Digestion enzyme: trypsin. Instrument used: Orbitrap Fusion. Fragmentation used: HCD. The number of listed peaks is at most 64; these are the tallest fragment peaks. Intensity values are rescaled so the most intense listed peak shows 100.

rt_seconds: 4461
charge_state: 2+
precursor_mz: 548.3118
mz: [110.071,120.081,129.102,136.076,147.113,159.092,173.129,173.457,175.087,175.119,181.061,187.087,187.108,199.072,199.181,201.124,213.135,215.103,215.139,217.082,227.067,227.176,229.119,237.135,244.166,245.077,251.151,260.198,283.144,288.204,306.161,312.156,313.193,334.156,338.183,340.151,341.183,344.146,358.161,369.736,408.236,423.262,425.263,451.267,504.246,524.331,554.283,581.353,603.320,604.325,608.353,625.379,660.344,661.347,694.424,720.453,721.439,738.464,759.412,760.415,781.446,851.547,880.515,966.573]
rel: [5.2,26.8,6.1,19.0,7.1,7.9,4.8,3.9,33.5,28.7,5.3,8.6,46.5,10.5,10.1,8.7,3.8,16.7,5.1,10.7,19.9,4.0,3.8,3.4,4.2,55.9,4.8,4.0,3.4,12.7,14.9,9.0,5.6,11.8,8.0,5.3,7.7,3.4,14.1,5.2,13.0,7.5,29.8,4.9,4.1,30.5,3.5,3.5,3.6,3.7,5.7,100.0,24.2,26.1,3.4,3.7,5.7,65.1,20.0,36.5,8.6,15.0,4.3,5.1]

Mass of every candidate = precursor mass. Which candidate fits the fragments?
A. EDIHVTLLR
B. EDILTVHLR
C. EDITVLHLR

B - EDILTVHLR.

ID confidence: very strong, 99%
Peak annotations:
m/z 175.119: y1
m/z 288.204: y2
m/z 425.263: y3
m/z 524.331: y4
m/z 625.379: y5
m/z 313.193: y5^2
m/z 738.464: y6
m/z 369.736: y6^2
m/z 851.547: y7
m/z 966.573: y8
m/z 245.077: b2
m/z 358.161: b3
m/z 408.236: y3-17
m/z 608.353: y5-17
m/z 720.453: y6-18
m/z 721.439: y6-17
m/z 227.067: b2-18
m/z 340.151: b3-18
m/z 554.283: b5-18
m/z 217.082: a2
m/z 173.129: int(TV-28)
m/z 199.181: int(IL-28)
m/z 201.124: int(TV)
m/z 215.139: int(LT)
m/z 227.176: int(IL)
m/z 229.119: int(DI)
m/z 237.135: int(VH)
m/z 251.151: int(HL)
m/z 338.183: int(TVH)
m/z 451.267: int(LTVH)
m/z 110.071: imm H